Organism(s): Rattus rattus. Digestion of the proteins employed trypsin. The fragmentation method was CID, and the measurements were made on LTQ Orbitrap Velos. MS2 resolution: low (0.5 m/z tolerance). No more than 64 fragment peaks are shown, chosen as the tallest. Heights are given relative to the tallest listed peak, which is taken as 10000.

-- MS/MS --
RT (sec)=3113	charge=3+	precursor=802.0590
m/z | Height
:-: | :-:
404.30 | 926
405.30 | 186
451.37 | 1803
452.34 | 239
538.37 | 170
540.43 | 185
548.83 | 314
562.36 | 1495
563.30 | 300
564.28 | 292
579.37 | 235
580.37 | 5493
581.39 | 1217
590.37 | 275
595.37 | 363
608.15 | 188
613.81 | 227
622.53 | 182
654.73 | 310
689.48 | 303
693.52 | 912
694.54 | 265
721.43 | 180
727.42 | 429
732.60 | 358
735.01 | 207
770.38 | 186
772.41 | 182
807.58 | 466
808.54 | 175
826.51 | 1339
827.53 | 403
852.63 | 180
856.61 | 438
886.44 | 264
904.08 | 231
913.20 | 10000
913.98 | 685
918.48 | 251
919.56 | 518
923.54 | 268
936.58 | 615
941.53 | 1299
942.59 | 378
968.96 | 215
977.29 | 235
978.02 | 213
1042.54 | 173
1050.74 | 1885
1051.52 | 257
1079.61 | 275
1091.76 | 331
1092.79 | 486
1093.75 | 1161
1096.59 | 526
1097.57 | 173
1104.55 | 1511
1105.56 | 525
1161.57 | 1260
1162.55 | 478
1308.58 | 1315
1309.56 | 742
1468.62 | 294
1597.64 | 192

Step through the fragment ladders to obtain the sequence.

Converting the precursor at m/z 802.0590 (3+) to neutral mass gives 2403.155 Da.

y ladder, starting at 19.018 for water plus a proton, read from the C-terminus:
y1 451.37: +432.35 = K(+304.21)
y2 580.37: +129.00 = E
y3 693.52: +113.15 = L/I
y4 807.58: +114.06 = N
y5 936.58: +129.00 = E
y6 1096.59: +160.01 = C(+57.02)
Subtract the last y ion from the whole peptide (MH+): 1307.57 = an unassigned stretch

b ions in order from the N-terminus, measured from a proton (1.007):
b1 404.30: +403.29 = V with the terminal +304.21
b3 727.42: +323.12 = a gap consistent with C(+57.02) + Y, or H + W
b4 826.51: +99.09 = V
b5 941.53: +115.02 = D
b6 1104.55: +163.02 = Y
b7 1161.57: +57.02 = G
b8 1308.58: +147.01 = F
b9 1468.62: +160.04 = C(+57.02)
b10 1597.64: +129.02 = E

So far the sequence reads (itraq8)-V[gap 323.12]VDYGFC(cam)ENLEK(itraq8), with masses in place of the unread parts. L is written for L/I.

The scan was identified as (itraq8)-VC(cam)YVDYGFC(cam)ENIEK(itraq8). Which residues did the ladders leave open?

C(cam)Y weighs 323.094, for the gap of 323.12.
Total: 2403.170 Da calculated, 2403.155 Da from the precursor.

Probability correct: 99%
Interpreted peaks:
- 404.30: b1
- 405.30: b1 13C
- 451.37: y1
- 452.34: y1 13C
- 548.83: y6++
- 562.36: y2-H2O
- 563.30: y2-H2O 13C
- 580.37: y2
- 693.52: y3
- 694.54: y3 13C
- 727.42: b3
- 732.60: y9++
- 735.01: b9++
- 807.58: y4
- 826.51: b4
- 827.53: b4 13C
- 856.61: b11++
- 904.08: b12-H2O++
- 913.20: b12++
- 918.48: y5-H2O
- 919.56: y5-NH3
- 923.54: b5-H2O
- 936.58: y5
- 941.53: b5
- 942.59: b5 13C
- 1079.61: y6-NH3
- 1096.59: y6
- 1097.57: y6 13C
- 1104.55: b6
- 1105.56: b6 13C
- 1161.57: b7
- 1162.55: b7 13C
- 1308.58: b8
- 1309.56: b8 13C
- 1468.62: b9
- 1597.64: b10